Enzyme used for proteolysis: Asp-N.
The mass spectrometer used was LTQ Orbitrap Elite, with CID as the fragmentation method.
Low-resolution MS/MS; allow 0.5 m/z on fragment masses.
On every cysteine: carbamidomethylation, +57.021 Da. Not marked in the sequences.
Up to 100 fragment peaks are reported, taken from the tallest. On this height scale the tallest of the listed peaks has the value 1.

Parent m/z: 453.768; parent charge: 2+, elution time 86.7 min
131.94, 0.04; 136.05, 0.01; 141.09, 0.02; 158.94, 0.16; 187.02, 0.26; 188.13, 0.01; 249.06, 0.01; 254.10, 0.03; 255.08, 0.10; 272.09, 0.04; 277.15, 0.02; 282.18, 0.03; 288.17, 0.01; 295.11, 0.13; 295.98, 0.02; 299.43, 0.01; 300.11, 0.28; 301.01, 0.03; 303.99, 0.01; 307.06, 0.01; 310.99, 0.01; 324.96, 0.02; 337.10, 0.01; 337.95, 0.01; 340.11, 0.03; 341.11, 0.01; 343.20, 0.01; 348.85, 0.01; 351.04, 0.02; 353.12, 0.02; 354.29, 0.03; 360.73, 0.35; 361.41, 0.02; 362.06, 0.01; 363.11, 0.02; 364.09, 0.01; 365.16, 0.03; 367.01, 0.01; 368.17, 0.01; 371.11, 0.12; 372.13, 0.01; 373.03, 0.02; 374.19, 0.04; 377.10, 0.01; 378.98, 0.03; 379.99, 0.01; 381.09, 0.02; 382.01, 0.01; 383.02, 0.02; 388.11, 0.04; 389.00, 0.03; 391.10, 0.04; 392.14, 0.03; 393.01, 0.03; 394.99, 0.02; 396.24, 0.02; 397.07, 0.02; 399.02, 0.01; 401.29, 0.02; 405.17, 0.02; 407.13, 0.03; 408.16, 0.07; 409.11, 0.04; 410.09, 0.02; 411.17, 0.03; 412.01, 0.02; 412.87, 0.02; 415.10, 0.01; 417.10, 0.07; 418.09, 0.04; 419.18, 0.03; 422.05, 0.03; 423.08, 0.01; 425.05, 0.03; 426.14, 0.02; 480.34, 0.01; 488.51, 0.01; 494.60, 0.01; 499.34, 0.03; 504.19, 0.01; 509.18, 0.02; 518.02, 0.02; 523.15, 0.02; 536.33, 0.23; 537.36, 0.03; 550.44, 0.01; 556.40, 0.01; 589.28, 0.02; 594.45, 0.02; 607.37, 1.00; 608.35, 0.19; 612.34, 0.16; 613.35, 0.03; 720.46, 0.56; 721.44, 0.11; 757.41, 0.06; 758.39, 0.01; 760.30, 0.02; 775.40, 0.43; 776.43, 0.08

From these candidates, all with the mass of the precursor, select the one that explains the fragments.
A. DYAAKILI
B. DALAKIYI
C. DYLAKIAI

DALAKIYI, listed as B. The number of matched b and y ions is 4 for A, 17 for B and 7 for C.

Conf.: 99%
Fragment ions: 158.94 (a2); 187.02 (b2); 272.09 (a3); 277.15 (y2-H2O); 282.18 (b3-H2O); 295.11 (y2); 300.11 (b3); 360.73 (y6++); 371.11 (b4); 372.13 (b4 isotope); 396.24 (y7++); 408.16 (y3); 499.34 (b5); 536.33 (y4); 537.36 (y4 isotope); 607.37 (y5); 608.35 (y5 isotope); 612.34 (b6); 613.35 (b6 isotope); 720.46 (y6); 721.44 (y6 isotope); 757.41 (b7-H2O); 775.40 (b7); 776.43 (b7 isotope)